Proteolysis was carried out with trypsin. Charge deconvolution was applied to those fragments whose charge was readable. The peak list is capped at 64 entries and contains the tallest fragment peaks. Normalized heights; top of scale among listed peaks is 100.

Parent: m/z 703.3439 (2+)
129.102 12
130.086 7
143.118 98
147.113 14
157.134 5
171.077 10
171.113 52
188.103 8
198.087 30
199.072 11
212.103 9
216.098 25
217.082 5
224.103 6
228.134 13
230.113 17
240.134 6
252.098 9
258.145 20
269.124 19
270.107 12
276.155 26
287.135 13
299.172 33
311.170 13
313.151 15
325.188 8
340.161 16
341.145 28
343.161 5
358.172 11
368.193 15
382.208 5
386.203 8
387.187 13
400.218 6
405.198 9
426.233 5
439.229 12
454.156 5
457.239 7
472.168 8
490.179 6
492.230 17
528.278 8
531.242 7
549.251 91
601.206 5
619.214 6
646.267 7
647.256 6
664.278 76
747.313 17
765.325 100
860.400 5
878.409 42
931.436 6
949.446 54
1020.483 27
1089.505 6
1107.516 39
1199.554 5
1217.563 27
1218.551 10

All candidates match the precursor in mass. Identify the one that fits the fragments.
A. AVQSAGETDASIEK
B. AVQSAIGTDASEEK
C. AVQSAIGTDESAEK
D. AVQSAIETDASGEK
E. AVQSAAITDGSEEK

Answer: E

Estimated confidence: 99%
Peaks accounted for:
129.102  y1-H2O
130.086  y1-NH3
143.118  a2
147.113  y1
171.113  b2
188.103  int(QS-CO)
198.087  int(QS-H2O)
199.072  int(TD-H2O)
212.103  int(SAA-H2O)
216.098  int(QS)
217.082  int(TD)
228.134  int(VQ)
230.113  int(SAA)
258.145  y2-H2O
269.124  int(QSA-H2O)
276.155  y2
287.135  int(QSA)
299.172  b3
358.172  int(QSAA)
368.193  b4-H2O
386.203  b4
387.187  y3-H2O
405.198  y3
439.229  b5-H2O
457.239  b5
492.230  y4
528.278  b6
531.242  y5-H2O
549.251  y5
646.267  y6-H2O
647.256  y6-NH3
664.278  y6
747.313  y7-H2O
765.325  y7
860.400  y8-H2O
878.409  y8
931.436  y9-H2O
949.446  y9
1020.483  y10
1089.505  y11-H2O
1107.516  y11
1217.563  y12-H2O
1218.551  y12-NH3